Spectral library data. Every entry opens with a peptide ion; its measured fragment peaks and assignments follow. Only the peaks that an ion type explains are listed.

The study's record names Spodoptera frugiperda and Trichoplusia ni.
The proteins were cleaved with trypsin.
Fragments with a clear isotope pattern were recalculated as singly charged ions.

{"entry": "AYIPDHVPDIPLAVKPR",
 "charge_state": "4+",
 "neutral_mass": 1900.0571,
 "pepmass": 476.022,
 "data": [[780.507,999,"y7"],[136.075,786,"Y immonium"],[207.112,783,"a2"],[570.371,642,"y5"],[183.149,602,"internal IP-CO"],[211.144,446,"internal IP"],[235.107,349,"b2"],[683.455,342,"y6"],[350.147,303,"internal PDH"],[213.086,295,"internal PD"],[1105.672,285,"y10"],[449.213,282,"internal PDHV"],[499.334,246,"y4"],[661.292,220,"internal PDHVPD"],[110.071,141,"H immonium"],[272.171,131,"y2"],[400.266,121,"y3"],[893.590,101,"y8"],[282.181,88,"internal PLA"],[326.170,88,"internal IPD"],[237.134,86,"internal HV"],[253.093,67,"internal DH"],[175.119,66,"y1"],[209.139,60,"internal HV-CO"],[463.229,40,"internal IPDH"],[185.092,36,"internal PD-CO"],[1553.875,36,"y14"],[763.483,23,"y7-NH3"],[143.117,21,"internal AV-CO"],[171.113,21,"internal AV"],[1204.736,20,"y11"],[1341.797,19,"y12"],[348.193,17,"b3"],[185.128,14,"internal LA"],[158.092,14,"y1-NH3"],[228.170,14,"internal VK"],[383.239,14,"y3-NH3"],[382.253,11,"y3-H2O"],[1456.820,10,"y13"]]}
Confidence: almost certain

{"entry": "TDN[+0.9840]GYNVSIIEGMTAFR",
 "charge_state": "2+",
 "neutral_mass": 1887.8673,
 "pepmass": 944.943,
 "data": [[1124.577,999,"y10"],[924.461,446,"y8"],[1337.682,381,"y12"],[136.076,355,"Y immonium"],[120.081,333,"F immonium"],[682.332,311,"y6"],[175.119,309,"y1"],[1223.646,284,"y11"],[811.374,259,"y7"],[1037.544,224,"y9"],[201.123,185,"internal SI"],[217.082,110,"b2"],[389.131,64,"b4"],[243.134,60,"internal IE"],[322.186,57,"y2"],[186.123,57,"internal NV-CO"],[649.214,57,"b6-NH3"],[494.271,56,"y4"],[336.120,56,"internal N[+0.9840]GY"],[215.139,55,"internal IE-CO"],[278.113,53,"internal YN"],[183.113,53,"internal SI-H2O"],[214.118,53,"internal NV"],[534.183,52,"b5-H2O"],[189.087,52,"a2"],[332.109,52,"b3"],[193.097,50,"internal GY-CO"],[158.092,49,"y1-NH3"],[173.129,46,"internal SI-CO"],[169.097,45,"internal VS-H2O"],[187.107,43,"internal VS"],[1320.663,40,"y12-NH3"],[371.121,40,"b4-H2O"],[221.091,23,"internal GY"],[748.283,23,"b7-NH3"]]}
Confidence: almost certain

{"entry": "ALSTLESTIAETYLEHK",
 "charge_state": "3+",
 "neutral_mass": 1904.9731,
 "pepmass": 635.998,
 "data": [[157.134,999,"a2"],[990.488,454,"y8"],[185.129,337,"b2"],[129.102,182,"y1-H2O"],[919.453,179,"y7"],[790.411,176,"y6"],[147.113,173,"y1"],[136.076,169,"Y immonium"],[1291.655,140,"y11"],[1103.574,136,"y9"],[110.072,129,"H immonium"],[526.299,121,"y4"],[266.162,117,"y2-H2O"],[272.160,114,"b3"],[689.367,104,"y5"],[130.086,102,"y1-NH3"],[1204.625,82,"y10"],[302.172,59,"internal LST"],[355.197,56,"b4-H2O"],[431.214,53,"internal STLE"],[1420.693,52,"y12"],[901.440,49,"y7-H2O"],[767.394,37,"y13^2"],[785.398,30,"b8-H2O"]]}
Confidence: almost certain

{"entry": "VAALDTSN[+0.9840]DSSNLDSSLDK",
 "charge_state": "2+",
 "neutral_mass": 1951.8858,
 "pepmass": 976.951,
 "data": [[242.150,999,"b3"],[171.113,791,"b2"],[549.288,374,"y5"],[1295.559,342,"y12"],[1065.505,304,"y10"],[1382.590,292,"y13"],[664.315,240,"y6"],[1180.531,228,"y11"],[300.155,219,"internal ALD"],[143.118,209,"a2"],[157.133,198,"internal AL-CO"],[1483.639,188,"y14"],[1598.666,185,"y15"],[262.140,182,"y2"],[185.128,157,"internal AL"],[462.256,139,"y4"],[327.239,125,"a4"],[371.192,118,"internal AALD"],[229.118,112,"internal LD"],[777.398,107,"y7"],[217.082,102,"internal DT"],[147.113,101,"y1"],[891.441,97,"y8"],[129.102,89,"y1-H2O"],[375.225,72,"y3"],[1580.655,69,"y15-H2O"],[256.166,66,"internal AAL"],[143.081,63,"internal AA"],[330.166,61,"internal LDT"],[130.086,58,"y1-NH3"],[312.154,54,"internal LDT-H2O"],[189.087,50,"internal TS"],[401.200,50,"internal ALDT"],[201.123,47,"internal SL"],[318.093,45,"internal SN[+0.9840]D"],[355.234,41,"b4"],[1465.634,35,"y14-H2O"],[1364.585,34,"y13-H2O"],[1047.490,33,"y10-H2O"],[244.129,31,"y2-H2O"],[171.078,31,"internal TS-H2O"],[316.151,29,"internal LDS"],[1162.519,28,"y11-H2O"],[199.071,27,"internal DT-H2O"],[403.181,26,"internal LDSS"],[1277.545,25,"y12-H2O"],[115.087,24,"internal AA-CO"],[183.113,20,"internal SL-H2O"],[571.309,19,"b6"],[531.278,18,"y5-H2O"],[228.134,17,"internal NL"],[553.297,17,"b6-H2O"],[203.066,16,"internal SN[+0.9840]"],[161.092,16,"internal TS-CO"]]}
Confidence: almost certain

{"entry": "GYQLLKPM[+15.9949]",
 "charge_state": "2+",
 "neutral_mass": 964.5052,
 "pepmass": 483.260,
 "data": [[263.106,999,"y2"],[193.097,726,"a2"],[136.076,555,"Y immonium"],[391.201,206,"y3"],[504.285,151,"y4"],[221.092,135,"b2"],[199.108,100,"y2-CH4SO"],[349.150,84,"b3"],[617.370,84,"y5"],[355.233,80,"internal QLL"],[166.053,72,"y1"],[728.402,51,"y6-NH3"],[327.202,31,"y3-CH4SO"],[245.097,16,"y2-H2O"]]}
Confidence: almost certain